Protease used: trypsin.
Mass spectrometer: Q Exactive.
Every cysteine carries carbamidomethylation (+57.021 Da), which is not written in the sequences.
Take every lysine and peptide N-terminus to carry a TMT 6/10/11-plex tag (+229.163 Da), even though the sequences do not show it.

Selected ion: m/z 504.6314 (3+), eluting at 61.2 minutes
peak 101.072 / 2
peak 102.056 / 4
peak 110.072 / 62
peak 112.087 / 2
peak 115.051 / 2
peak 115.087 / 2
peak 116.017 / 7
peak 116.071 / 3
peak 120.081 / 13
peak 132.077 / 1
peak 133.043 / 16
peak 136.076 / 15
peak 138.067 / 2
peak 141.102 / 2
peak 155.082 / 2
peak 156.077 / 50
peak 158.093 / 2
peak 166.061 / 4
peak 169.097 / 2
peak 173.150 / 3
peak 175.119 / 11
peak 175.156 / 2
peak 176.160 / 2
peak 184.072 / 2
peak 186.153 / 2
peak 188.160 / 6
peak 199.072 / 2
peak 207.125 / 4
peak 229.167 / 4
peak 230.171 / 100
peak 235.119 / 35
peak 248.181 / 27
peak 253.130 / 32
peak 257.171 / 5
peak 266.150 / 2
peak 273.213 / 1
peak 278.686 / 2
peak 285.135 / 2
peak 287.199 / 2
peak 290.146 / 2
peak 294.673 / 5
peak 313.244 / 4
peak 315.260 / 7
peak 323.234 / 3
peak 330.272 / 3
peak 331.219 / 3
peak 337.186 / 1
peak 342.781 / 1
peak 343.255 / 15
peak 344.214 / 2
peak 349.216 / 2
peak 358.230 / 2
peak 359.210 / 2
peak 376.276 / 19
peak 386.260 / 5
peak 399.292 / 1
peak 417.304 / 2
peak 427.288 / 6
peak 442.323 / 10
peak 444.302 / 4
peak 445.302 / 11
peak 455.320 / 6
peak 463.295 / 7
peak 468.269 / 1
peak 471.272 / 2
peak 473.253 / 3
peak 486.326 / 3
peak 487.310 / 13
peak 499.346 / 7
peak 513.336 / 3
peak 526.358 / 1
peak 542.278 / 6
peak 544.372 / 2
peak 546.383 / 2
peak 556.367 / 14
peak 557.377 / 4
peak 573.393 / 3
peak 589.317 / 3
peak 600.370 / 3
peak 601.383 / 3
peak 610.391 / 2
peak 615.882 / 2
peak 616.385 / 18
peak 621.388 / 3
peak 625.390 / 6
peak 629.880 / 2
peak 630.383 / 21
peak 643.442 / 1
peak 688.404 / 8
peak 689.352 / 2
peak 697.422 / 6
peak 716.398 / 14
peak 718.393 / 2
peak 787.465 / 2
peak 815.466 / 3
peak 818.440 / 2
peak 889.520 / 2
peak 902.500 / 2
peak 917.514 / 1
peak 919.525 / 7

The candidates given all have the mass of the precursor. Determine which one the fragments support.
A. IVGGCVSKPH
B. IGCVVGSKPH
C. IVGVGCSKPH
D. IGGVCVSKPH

(A)

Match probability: 0.99
What each peak is: 156.077 y1 | 253.130 y2 | 610.391 y3 | 697.422 y4 | 349.216 y4++ | 343.255 b1 | 442.323 b2 | 499.346 b3 | 556.367 b4 | 716.398 b5 | 815.466 b6 | 902.500 b7 | 630.383 b8++ | 138.067 y1-H2O | 235.119 y2-H2O | 315.260 a1 | 688.404 a5 | 110.072 imm H | 133.043 imm C(cam) | 230.171 intact tag